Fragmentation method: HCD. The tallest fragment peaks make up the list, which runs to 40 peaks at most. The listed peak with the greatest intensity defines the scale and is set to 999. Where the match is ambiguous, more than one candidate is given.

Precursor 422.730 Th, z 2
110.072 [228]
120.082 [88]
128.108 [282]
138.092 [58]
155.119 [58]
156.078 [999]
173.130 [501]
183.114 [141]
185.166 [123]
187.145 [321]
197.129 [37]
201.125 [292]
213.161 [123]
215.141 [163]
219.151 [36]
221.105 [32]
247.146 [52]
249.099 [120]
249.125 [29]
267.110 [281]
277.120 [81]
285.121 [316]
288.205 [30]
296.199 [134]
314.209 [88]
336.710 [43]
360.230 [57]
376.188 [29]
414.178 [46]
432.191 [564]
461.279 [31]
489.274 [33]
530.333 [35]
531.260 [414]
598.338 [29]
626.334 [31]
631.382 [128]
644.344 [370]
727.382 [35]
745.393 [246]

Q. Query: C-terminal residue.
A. Histidine, H.

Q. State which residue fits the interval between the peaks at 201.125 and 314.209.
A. The distance between the peaks is 113.084, which fits the residue mass of leucine or isoleucine (L/I), 113.084.

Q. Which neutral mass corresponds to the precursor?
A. 843.445 Da, calculated as (m/z − 1.00728) × 2.

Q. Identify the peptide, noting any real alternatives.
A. VTLVFEH, strong, 90%

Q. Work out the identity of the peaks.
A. 110.072 [Imm-H], 120.082 [Imm-F], 156.078 [y1], 173.130 [a2], 183.114 [b2-H2O], 185.166 [int(LV-CO)], 187.145 [int(TL-CO)], 197.129 [int(TL-H2O)], 201.125 [b2], 213.161 [int(LV)], 215.141 [int(TL)], 219.151 [int(VF-CO)], 247.146 [int(VF)], 249.125 [int(FE-CO)], 267.110 [y2-H2O], 277.120 [int(FE)], 285.121 [y2], 296.199 [b3-H2O], 314.209 [b3], 360.230 [int(LVF)], 376.188 [int(VFE)], 414.178 [y3-H2O], 432.191 [y3], 461.279 [int(TLVF)], 489.274 [int(LVFE)], 531.260 [y4], 626.334 [y5-H2O], 644.344 [y5], 727.382 [y6-H2O], 745.393 [y6]

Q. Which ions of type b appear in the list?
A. b2 and b3.

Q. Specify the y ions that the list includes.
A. y1, y2, y3, y4, y5 and y6.

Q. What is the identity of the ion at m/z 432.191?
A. The peak at m/z 432.191 is the ion y3, which here means the last 3 residues (FEH), charge 1+.

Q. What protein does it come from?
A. Cyclin-dependent kinase 4 (CDK4, P11802), residues 89 to 95.